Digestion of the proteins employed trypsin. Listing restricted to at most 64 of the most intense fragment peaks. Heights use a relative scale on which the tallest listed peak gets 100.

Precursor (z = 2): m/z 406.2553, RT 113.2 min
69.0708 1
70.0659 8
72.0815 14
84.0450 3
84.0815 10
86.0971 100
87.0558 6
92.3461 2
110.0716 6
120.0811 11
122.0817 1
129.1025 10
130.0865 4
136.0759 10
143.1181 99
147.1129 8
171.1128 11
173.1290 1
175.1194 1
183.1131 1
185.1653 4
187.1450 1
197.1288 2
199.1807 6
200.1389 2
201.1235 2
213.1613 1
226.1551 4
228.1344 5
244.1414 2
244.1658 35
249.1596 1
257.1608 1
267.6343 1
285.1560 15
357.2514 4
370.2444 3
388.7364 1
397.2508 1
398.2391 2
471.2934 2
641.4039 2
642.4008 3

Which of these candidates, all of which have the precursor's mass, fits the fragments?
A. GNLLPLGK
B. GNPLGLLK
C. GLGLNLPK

C

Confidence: 99%
Matched peaks:
147.1129,y1
244.1658,y2
357.2514,y3
471.2934,y4
641.4039,y6
171.1128,b2
228.1344,b3
129.1025,y1-H2O
130.0865,y1-NH3
226.1551,y2-H2O
143.1181,a2
200.1389,a3
397.2508,prec-H2O^2+
285.1560,int GLN
398.2391,int LGLN
70.0659,immonium P
84.0815,immonium K-NH3
86.0971,immonium L/I
87.0558,immonium N